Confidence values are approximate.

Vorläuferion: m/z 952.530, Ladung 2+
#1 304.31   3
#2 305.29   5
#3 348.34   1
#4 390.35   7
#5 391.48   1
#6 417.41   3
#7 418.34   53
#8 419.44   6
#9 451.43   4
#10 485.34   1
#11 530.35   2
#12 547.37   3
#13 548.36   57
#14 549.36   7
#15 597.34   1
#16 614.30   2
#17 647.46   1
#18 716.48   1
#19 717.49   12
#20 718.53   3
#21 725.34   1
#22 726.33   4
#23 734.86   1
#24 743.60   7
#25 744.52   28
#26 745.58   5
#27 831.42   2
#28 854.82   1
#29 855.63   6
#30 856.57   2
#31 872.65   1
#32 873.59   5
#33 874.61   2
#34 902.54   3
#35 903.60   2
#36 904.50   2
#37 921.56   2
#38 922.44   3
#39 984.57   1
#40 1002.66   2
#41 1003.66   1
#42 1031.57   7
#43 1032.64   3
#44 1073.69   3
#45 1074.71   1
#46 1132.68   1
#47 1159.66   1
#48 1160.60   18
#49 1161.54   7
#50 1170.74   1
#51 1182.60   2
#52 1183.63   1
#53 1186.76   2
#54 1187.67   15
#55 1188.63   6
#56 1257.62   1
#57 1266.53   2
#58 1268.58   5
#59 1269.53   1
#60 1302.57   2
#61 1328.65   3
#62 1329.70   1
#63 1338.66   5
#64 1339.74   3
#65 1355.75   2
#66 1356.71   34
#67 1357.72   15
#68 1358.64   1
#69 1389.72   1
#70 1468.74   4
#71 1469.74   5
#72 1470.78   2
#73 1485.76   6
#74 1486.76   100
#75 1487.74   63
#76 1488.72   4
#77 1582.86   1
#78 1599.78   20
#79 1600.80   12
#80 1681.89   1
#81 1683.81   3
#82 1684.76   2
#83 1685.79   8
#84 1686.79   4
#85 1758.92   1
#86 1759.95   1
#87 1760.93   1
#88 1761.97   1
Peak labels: y1 = 451.43, y2 = 548.36, y3 = 647.46, y4 = 744.52, y5 = 873.59, y6 = 1002.66, y7 = 1073.69, y8 = 1187.67, y11 = 1486.76, b1 = 418.34, b4 = 717.49, b5 = 831.42, b6 = 902.54, b7 = 1031.57, b8 = 1160.60, b9 = 1257.62, b10 = 1356.71, y2-H2O = 530.35, y5-H2O = 855.63, y11-H2O = 1468.74, y11-NH3 = 1469.74, b10-H2O = 1338.66, a1 = 390.35, a10 = 1328.65, b1+i = 419.44, y2+i = 549.36, b4+i = 718.53, y4+i = 745.58, b6+i = 903.60, y6+i = 1003.66, b7+i = 1032.64, y7+i = 1074.71, b8+i = 1161.54, y8+i = 1188.63, b10+i = 1357.72, y11-NH3+i = 1470.78, y11+i = 1487.74
Peptide candidates:
#1 (itraq8)-IPSDNAEEPVPK(itraq8) - confident, 99%
Modifications: an iTRAQ 8-plex tag on the N-terminus and an iTRAQ 8-plex tag on K12 | Molecular formula: C70[13C]14H138N20[15N]2O27 | Explained intensity: 78% | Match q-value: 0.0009 | Neutral mass: 1903.045 Da | Order not shown by the fragments: P2-D4

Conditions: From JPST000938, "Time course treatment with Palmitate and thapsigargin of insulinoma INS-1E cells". Organism(s): Rattus rattus. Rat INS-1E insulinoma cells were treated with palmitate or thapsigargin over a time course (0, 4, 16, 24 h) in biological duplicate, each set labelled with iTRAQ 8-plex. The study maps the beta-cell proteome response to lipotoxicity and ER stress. Sample details: material: INS-1E insulinoma cells; strain: INS-1E. Cleavage enzyme: trypsin. Note that the data were acquired on LTQ Orbitrap Velos with CID fragmentation. MS2 resolution: low (0.5 m/z tolerance).